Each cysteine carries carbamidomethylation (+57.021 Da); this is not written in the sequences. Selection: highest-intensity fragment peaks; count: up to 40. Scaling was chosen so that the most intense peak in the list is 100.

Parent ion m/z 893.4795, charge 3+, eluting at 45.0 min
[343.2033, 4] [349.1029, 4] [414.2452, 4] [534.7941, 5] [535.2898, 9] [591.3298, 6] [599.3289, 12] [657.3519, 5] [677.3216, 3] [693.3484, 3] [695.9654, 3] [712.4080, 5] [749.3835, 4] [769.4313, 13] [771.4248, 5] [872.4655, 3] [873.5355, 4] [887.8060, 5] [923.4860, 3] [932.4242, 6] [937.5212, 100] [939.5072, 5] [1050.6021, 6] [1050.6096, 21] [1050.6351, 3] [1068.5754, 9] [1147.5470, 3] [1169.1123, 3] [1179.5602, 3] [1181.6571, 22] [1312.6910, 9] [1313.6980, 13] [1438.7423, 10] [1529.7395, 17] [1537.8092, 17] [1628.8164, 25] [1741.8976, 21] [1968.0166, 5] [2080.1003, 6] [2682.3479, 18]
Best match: AGVAGDKVEQIIMGCVLPAGLGQAPAR (very likely, 90%)
Calculated mass: 2677.4044 Da
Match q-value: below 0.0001
Stretches of unproven order: A1-I11, G14-C15, P18-A19, G22-Q23, P25-R27
Peak identities: 343.20: y3, 414.25: y4, 534.79: b11++, 591.33: b12++, 599.33: y6, 712.41: y7, 749.38: y15++, 769.43: y8, 887.81: prec-NH3+++, 937.52: y10, 1050.60: y11, 1068.58: b11, 1181.66: b12, 1312.69: b13, 1313.70: b13 M+1, 1529.74: b15, 1628.82: b16, 1741.90: b17, 2080.10: b21

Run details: The sample is from Caulobacter vibrioides NA1000. Sample details: strain: NA1000; material: whole cells. enzyme=trypsin. Instrument = timsTOF Pro.